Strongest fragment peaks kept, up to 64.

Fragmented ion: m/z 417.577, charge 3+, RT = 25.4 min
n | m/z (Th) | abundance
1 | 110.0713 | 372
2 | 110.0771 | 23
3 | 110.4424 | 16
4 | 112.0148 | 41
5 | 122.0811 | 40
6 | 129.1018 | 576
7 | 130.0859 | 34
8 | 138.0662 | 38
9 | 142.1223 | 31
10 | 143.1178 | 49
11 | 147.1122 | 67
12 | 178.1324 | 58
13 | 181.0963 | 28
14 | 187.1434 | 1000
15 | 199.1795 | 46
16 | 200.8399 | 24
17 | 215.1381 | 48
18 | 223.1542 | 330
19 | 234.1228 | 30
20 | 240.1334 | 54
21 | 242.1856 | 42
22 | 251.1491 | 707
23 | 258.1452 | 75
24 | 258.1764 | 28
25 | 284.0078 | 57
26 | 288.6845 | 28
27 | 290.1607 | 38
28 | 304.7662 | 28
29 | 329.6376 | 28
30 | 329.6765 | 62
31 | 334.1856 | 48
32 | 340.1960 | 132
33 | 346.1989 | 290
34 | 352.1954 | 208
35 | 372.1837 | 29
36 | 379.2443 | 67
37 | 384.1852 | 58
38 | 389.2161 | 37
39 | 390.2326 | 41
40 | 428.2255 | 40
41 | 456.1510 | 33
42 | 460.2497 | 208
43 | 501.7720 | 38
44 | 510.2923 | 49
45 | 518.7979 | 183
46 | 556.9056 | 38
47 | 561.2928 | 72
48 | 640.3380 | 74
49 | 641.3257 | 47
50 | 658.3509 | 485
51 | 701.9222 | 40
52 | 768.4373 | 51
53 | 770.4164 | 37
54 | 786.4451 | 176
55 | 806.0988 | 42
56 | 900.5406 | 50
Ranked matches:
#1 TLHLKPTANQK - high, 99%
Mods: none; Source protein: Nuclear pore complex protein Nup50 (NUP50, Q9UKX7); Residues: 380-390; Organism: Homo sapiens
Fragment assignments:
ion	m/z
Imm-H	110.0713
y1-H2O	129.1018
y1-NH3	130.0859
y1	147.1122
a2	187.1434
b2	215.1381
internal-LH-CO	223.1542
internal-LK	242.1856
internal-LH	251.1491
y2-NH3	258.1452
y6++	329.6765
b3-H2O	334.1856
y9+++	346.1989
b3	352.1954
y3-NH3	372.1837
internal-HLK	379.2443
internal-PTAN	384.1852
y3	389.2161
y4	460.2497
y9-NH3++	510.2923
y9++	518.7979
y5	561.2928
y6-H2O	640.3380
y6-NH3	641.3257
y6	658.3509
y7-H2O	768.4373
y7	786.4451

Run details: The biological source of the sample is Homo sapiens. Peptide fragmentation: HCD.